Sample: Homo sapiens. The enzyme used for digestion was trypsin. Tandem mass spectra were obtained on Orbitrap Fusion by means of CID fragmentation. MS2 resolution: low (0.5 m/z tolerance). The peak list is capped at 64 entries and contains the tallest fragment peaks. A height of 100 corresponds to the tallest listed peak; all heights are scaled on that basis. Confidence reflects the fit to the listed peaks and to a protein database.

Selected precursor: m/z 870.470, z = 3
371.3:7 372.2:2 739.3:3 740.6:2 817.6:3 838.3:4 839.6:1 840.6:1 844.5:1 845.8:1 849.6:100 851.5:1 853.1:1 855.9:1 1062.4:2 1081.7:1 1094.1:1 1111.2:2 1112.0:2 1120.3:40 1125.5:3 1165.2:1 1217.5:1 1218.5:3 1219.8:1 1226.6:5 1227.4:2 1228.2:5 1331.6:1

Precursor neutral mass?
2608.388 Da; that is (m/z − 1.00728) times 3.

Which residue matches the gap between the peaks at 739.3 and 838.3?
With a residue mass of 99.1, valine (V) matches the gap of 99.0.

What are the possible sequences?
1) [TMT6plex]-MSYQVQQAINTC[Carbamidomethyl]LK[TMT6plex]DPVR - secure

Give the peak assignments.
- 1120.3: b15^2
- 371.3: y3
- 838.3: b5
- 1125.5: y17^2
- 739.3: b4
- 1218.5: b17^2
- 1111.2: b15-H2O^2
- 372.2: y3 isotope
- 1331.6: y9

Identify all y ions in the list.
y3, y9 and y17.